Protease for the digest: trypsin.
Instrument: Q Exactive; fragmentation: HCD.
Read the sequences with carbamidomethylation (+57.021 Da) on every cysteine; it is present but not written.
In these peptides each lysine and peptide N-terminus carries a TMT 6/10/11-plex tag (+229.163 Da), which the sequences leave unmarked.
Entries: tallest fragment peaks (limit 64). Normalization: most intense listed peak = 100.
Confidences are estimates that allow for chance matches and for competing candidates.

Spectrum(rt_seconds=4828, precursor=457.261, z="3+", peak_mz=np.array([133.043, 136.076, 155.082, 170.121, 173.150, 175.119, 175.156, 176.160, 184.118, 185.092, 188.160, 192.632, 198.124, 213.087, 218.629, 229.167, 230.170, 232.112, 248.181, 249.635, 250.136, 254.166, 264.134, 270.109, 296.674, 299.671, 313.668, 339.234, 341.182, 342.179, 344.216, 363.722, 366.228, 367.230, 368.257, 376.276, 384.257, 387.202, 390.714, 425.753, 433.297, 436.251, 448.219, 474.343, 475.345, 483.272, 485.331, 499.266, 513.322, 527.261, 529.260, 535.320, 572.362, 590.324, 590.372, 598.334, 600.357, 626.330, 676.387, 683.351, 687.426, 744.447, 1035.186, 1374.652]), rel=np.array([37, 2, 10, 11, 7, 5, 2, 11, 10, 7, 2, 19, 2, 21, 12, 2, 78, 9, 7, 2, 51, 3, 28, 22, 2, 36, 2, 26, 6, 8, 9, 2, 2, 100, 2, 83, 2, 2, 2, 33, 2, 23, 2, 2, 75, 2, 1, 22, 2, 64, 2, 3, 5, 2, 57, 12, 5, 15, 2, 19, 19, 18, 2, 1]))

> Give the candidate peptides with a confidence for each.
HCVGPDVK
How sure: 0.99

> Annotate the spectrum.
133.04 immonium C(cam)
155.08 internal GP
184.12 b1^2
185.09 internal PD-CO
213.09 internal PD
230.17 tag ion
264.13 b2^2
270.11 internal GPD
313.67 b3^2
339.23 a1
342.18 b4^2
344.22 y4^2
363.72 y5-H2O^2
367.23 b1
376.28 y1
448.22 b6^2
475.35 y2
499.27 a2
527.26 b2
572.36 y3-H2O
590.37 y3
598.33 a3
626.33 b3
683.35 b4
687.43 y4
744.45 y5

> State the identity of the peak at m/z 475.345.
The peak at m/z 475.345 belongs to y2, i.e. the last 2 residues (VK), charge 1+.

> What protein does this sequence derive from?
Tryptase beta-2 (TPSB2, P20231), residues 74 to 81 (shared; other genes: 1).